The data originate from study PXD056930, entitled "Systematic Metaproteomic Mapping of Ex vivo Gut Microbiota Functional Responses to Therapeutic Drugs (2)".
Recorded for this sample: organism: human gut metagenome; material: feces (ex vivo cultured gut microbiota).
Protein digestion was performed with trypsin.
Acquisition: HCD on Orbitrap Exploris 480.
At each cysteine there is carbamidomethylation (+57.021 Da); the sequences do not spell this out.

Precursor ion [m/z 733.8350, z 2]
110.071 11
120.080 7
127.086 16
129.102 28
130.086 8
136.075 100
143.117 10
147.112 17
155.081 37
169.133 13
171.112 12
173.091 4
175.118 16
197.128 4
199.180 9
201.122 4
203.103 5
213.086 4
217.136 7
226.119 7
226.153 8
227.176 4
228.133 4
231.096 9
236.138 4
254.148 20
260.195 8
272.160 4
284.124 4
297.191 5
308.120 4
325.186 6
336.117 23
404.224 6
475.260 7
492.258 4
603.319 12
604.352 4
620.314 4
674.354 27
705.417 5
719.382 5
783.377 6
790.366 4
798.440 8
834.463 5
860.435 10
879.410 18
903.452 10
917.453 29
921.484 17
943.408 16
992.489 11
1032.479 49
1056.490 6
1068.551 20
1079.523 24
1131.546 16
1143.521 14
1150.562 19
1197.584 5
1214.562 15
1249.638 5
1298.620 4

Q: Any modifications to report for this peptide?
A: Nope.

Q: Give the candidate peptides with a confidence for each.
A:
1) DGYVDGWAQAGTAR (99%)

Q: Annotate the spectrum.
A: 136.075 immonium Y | 175.118 y1+ | 308.120 a3+ | 336.117 b3+ | 404.224 y4+ | 475.260 y5+ | 603.319 y6+ | 674.354 y7+ | 860.435 y8+ | 917.453 y9+ | 1032.479 y10+ | 1131.546 y11+

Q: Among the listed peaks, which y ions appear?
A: y1, y4, y5, y6, y7, y8, y9, y10 and y11.